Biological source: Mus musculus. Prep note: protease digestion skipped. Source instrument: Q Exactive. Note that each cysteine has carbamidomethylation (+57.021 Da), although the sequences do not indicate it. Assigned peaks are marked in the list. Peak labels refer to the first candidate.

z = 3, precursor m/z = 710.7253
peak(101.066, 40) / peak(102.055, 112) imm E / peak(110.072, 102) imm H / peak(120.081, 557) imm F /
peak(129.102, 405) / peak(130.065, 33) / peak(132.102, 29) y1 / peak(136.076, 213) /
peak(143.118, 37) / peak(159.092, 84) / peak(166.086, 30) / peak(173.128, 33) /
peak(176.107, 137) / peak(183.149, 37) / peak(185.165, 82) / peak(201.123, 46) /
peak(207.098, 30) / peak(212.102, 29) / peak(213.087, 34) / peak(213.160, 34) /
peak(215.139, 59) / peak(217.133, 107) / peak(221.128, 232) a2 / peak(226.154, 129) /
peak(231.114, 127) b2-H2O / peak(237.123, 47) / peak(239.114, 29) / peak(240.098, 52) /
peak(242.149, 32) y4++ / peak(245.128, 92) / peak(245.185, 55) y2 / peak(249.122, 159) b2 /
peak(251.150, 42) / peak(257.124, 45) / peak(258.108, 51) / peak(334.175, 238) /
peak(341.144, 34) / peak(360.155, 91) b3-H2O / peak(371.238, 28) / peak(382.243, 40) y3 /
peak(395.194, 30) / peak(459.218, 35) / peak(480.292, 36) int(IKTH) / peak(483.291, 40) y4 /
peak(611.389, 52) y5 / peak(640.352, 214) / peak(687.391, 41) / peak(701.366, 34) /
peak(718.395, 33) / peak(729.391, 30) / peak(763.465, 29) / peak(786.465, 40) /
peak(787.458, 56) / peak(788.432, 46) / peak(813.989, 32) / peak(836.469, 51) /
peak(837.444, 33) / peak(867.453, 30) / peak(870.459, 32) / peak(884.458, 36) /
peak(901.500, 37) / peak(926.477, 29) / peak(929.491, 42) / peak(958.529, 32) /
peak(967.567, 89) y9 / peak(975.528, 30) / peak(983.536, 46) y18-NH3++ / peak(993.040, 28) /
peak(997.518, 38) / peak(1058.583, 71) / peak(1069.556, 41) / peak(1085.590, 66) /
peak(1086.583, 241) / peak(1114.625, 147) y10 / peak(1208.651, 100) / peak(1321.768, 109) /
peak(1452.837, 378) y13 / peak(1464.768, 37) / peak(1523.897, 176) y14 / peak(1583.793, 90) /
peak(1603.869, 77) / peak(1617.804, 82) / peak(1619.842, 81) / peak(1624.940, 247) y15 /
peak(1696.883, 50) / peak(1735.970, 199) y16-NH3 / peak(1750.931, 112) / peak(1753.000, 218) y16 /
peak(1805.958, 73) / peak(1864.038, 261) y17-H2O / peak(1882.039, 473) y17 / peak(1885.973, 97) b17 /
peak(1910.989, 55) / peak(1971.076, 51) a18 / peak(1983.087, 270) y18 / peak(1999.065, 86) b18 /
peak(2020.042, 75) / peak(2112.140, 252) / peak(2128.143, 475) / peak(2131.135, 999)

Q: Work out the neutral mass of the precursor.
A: Neutral mass: 2129.154 Da; formula: (m/z − 1.00728) × 3.

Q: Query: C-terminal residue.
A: Residue: leucine or isoleucine (L/I).

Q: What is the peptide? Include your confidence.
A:
- FTEQTAPKIFGGEIKTHIL (99%)